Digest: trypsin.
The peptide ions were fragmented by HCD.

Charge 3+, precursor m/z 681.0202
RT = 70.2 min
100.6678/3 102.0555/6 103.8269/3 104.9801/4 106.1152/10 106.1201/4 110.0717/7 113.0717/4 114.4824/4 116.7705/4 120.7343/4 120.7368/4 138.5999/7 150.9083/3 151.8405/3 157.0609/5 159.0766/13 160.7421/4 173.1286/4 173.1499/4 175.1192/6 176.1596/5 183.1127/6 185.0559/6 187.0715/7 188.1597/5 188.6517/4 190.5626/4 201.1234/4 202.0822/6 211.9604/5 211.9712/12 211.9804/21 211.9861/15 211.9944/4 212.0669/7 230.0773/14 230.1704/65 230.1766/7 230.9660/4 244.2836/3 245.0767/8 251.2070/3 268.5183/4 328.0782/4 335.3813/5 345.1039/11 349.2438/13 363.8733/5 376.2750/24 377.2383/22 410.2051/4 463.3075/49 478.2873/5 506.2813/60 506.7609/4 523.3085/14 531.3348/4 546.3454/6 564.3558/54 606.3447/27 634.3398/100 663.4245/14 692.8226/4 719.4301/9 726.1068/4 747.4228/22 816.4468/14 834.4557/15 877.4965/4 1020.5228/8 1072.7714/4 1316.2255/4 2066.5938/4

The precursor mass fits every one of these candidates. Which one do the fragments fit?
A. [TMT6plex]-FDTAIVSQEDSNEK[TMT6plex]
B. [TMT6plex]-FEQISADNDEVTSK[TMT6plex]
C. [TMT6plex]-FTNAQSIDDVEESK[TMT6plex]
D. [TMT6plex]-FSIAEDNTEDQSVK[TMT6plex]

Answer: B, [TMT6plex]-FEQISADNDEVTSK[TMT6plex]. Per candidate, the matched b and y ions number 2 for A, 10 for B, 4 for C and 2 for D.

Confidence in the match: 99%
Peaks accounted for:
ion	m/z
imm E	102.0555
internal-SA	159.0766
internal-IS-CO	173.1286
internal-IS-H2O	183.1127
internal-AD	187.0715
internal-IS	201.1234
internal-DN-CO	202.0822
internal-DN	230.0773
intact tag	230.1704
internal-DE	245.0767
internal-DND	345.1039
a1	349.2438
y1	376.2750
b1	377.2383
y2	463.3075
a2	478.2873
b2	506.2813
y3-H2O	546.3454
y3	564.3558
a3	606.3447
b3	634.3398
y4	663.4245
a4	719.4301
b4	747.4228
b5-H2O	816.4468
b5	834.4557
b7	1020.5228